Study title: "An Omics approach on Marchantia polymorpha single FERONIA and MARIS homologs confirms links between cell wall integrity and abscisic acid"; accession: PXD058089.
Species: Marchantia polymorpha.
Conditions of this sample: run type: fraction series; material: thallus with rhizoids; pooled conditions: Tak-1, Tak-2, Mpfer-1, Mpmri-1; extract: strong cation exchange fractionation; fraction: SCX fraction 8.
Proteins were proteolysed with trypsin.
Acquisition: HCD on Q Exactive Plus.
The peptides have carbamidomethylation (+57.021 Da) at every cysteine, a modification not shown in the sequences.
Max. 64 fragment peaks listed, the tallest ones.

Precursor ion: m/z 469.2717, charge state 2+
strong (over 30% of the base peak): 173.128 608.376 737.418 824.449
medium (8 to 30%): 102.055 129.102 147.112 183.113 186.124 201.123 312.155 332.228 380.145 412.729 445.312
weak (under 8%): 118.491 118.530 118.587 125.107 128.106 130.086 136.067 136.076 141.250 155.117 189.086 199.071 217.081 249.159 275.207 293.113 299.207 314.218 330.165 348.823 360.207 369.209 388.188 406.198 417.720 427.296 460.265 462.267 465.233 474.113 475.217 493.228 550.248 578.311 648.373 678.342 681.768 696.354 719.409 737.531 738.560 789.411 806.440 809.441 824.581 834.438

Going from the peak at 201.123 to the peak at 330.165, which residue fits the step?
The difference is 129.042, which corresponds to glutamate (E), residue mass 129.043.

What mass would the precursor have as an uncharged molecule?
Result 936.529 Da; calc: (m/z − 1.00728) × 2.

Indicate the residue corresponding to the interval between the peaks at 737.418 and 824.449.
gap=87.031; residue=serine (S); residue mass=87.032

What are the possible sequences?
LSEYIGKK (99%)

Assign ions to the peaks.
y1 = 147.112 | y2 = 275.207 | y3 = 332.228 | y4 = 445.312 | y5 = 608.376 | y6 = 737.418 | y6^2 = 369.209 | y7 = 824.449 | y7^2 = 412.729 | b2 = 201.123 | b3 = 330.165 | b4 = 493.228 | y1-H2O = 129.102 | y1-NH3 = 130.086 | y3-H2O = 314.218 | y6-H2O = 719.409 | y6-H2O^2 = 360.207 | y7-H2O = 806.440 | b2-H2O = 183.113 | b3-H2O = 312.155 | b4-H2O = 475.217 | a2 = 173.128 | a4 = 465.233 | precursor-H2O^2 = 460.265 | internal-GK = 186.124 | internal-SE-CO = 189.086 | internal-SE-H2O = 199.071 | internal-SE = 217.081 | internal-EY = 293.113 | internal-IGK = 299.207 | internal-SEY = 380.145 | internal-EYI-H2O = 388.188 | internal-EYI = 406.198 | internal-YIGK = 462.267 | E immonium = 102.055 | Y immonium = 136.076

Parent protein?
thioredoxin-dependent peroxiredoxin (Mp_1g11790, A0AAF6AP48), residues 106 to 113; number of other genes with the same peptide: 1.